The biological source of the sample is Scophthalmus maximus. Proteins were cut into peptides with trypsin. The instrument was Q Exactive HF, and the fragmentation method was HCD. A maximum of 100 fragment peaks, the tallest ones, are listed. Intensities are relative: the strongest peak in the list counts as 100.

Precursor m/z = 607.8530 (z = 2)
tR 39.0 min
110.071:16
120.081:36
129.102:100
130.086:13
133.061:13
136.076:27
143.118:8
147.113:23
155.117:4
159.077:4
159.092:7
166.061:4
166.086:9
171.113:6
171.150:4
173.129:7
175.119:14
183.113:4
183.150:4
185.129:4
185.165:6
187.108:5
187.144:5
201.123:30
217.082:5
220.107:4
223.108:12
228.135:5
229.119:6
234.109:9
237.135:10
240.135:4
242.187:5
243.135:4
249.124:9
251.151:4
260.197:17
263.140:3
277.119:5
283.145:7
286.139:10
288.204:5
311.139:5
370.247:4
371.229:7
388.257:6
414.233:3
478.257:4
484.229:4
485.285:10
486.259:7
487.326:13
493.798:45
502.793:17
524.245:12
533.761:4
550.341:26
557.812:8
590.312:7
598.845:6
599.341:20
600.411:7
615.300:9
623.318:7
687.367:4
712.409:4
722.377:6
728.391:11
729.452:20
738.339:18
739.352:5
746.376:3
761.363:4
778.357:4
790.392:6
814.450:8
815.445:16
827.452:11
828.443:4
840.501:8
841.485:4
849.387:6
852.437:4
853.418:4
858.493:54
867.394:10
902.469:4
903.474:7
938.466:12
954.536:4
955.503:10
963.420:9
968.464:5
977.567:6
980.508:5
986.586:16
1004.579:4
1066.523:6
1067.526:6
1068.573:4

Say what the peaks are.
- y1-H2O+, 129.102
- y7+, 858.493
- y8++, 493.798
- a2+, 201.123
- y9++, 550.341
- y1+, 147.113
- y6+, 729.452
- precursor-NH3++, 599.341
- y2+, 260.197
- y8+, 986.586
- y4+, 487.326
- y1-NH3+, 130.086
- b6+, 728.391
- b7+, 827.452
- y8-NH3++, 485.285
- b8+, 955.503
- b5+, 615.300
- b4+, 486.259
- y5+, 600.411
- y3-NH3+, 371.229
- b2+, 229.119
- y3+, 388.257
- precursor-H2O++, 598.845
- y2-H2O+, 242.187
- y3-H2O+, 370.247
- b8++, 478.257
- b7++, 414.233

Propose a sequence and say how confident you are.
N[Deamidated]LKEEIVQLK
Confidence in the match: confident